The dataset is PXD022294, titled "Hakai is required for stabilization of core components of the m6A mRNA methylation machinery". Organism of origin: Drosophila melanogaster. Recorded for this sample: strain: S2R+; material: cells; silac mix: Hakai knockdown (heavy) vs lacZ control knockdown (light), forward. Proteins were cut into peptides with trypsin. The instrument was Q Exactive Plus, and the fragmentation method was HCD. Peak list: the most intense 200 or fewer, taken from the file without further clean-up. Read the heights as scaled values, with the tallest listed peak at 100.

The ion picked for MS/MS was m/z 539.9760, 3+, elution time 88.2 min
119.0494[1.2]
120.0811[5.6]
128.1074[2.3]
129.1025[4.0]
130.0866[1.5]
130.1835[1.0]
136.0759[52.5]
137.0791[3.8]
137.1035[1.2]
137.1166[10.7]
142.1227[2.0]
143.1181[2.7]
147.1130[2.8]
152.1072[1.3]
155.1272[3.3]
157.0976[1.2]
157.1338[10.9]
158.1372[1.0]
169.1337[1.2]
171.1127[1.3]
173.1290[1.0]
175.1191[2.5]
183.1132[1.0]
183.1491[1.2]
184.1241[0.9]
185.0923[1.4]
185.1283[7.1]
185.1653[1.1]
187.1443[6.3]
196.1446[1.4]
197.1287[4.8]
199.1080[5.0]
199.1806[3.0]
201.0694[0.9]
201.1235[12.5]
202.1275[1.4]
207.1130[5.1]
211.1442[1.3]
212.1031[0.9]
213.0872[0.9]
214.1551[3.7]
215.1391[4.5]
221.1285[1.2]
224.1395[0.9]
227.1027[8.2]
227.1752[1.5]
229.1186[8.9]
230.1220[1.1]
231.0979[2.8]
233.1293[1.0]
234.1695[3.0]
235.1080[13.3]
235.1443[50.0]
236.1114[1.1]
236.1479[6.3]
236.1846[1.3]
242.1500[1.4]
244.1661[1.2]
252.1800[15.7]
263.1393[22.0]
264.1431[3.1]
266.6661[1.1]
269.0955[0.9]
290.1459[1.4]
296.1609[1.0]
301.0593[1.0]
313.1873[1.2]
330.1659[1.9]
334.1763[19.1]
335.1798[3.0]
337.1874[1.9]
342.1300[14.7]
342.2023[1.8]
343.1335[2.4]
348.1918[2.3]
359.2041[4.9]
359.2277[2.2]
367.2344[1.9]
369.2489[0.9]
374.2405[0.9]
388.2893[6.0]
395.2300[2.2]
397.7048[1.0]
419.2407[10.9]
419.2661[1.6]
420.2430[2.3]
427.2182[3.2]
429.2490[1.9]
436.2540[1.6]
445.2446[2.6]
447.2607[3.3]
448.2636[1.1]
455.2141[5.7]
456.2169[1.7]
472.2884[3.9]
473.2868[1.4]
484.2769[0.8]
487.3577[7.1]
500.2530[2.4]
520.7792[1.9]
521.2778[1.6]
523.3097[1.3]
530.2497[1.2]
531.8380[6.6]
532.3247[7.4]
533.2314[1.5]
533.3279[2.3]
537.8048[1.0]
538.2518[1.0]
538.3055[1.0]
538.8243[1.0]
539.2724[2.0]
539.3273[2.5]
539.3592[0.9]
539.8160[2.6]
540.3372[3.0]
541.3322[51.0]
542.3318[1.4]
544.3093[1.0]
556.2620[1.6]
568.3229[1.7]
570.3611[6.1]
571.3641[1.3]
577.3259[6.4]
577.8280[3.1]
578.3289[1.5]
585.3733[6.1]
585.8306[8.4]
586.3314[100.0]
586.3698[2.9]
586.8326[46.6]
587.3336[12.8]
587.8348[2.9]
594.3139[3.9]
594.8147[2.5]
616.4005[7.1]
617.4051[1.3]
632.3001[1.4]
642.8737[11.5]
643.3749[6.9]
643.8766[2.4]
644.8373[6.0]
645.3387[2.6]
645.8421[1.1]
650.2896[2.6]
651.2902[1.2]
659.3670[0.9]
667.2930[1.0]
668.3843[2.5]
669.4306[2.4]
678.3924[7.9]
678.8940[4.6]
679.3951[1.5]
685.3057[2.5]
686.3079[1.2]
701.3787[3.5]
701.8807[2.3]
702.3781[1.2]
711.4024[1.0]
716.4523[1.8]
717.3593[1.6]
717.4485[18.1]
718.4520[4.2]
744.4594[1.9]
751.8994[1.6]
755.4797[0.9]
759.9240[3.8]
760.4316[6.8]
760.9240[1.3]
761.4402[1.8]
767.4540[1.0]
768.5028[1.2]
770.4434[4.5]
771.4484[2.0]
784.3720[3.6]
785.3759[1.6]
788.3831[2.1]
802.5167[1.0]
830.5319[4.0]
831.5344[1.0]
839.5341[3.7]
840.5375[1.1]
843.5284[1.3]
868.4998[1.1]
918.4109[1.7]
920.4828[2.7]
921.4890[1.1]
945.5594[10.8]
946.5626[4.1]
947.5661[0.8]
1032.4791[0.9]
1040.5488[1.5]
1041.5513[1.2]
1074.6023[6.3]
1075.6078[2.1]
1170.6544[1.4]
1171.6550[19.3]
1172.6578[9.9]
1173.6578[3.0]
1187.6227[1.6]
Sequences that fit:
#1 VYALPEDITEVK[Label:13C(6)15N(2)]PK[Label:13C(6)15N(2)] - confident, 99%
Backbone bonds with an ion: 13 of 13; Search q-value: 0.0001; Measured neutral mass: 1616.906 Da
Matched peaks: y1 at 155.1272, y2 at 252.1800, y3 at 388.2893, y4 at 487.3577, y5 at 616.4005, y6 at 717.4485, y6²⁺ at 359.2277, y7 at 830.5319, y8 at 945.5594, y9 at 1074.6023, y9²⁺ at 537.8048, y10 at 1171.6550, y10²⁺ at 586.3314, y11²⁺ at 642.8737, y12²⁺ at 678.3924, y13²⁺ at 759.9240, b2 at 263.1393, b3 at 334.1763, b4 at 447.2607, b5 at 544.3093, b7 at 788.3831, y1-H2O at 137.1166, y2-H2O at 234.1695, y10-H2O²⁺ at 577.3259, b4-H2O at 429.2490, a2 at 235.1443, a4 at 419.2661, int. AL-CO at 157.1338, int. LP-CO at 183.1491, int. AL at 185.1283, int. IT-CO at 187.1443, int. IT-H2O at 197.1287, int. PE-CO at 199.1080, int. DI-CO at 201.1235, int. YA-CO at 207.1130, int. LP at 211.1442, int. TE-H2O at 213.0872, int. IT at 215.1391, int. PE at 227.1027, int. DI at 229.1186, int. TE at 231.0979, int. YA at 235.1080, int. VK[Label:13C(6)15N(2)] at 236.1846, int. DIT at 330.1659, int. PED at 342.1300, int. YAL at 348.1918, int. YALP at 445.2446, int. LPED at 455.2141, int. PEDIT at 556.2620, int. PEDITE at 685.3057, Y immonium at 136.0759, Y immonium+i at 137.0791, int. AL-CO+i at 158.1372, int. DI-CO+i at 202.1275, int. DI+i at 230.1220, int. YA+i at 236.1114, a2+i at 236.1479, b2+i at 264.1431, b3+i at 335.1798, int. PED+i at 343.1335, b4+i at 448.2636, int. LPED+i at 456.2169, y9²⁺+i at 538.3055, y10-H2O²⁺+i at 577.8280, y10-H2O²⁺+2i at 578.3289, y10²⁺+i at 586.8326, y10²⁺+2i at 587.3336, y10²⁺+3i at 587.8348, y5+i at 617.4051, y11²⁺+i at 643.3749, y11²⁺+2i at 643.8766, y12²⁺+i at 678.8940, y12²⁺+2i at 679.3951, int. PEDITE+i at 686.3079, y6+i at 718.4520, y13²⁺+i at 760.4316, y7+i at 831.5344, y8+i at 946.5626, y8+2i at 947.5661, y9+i at 1075.6078, y10+i at 1172.6578, y10+2i at 1173.6578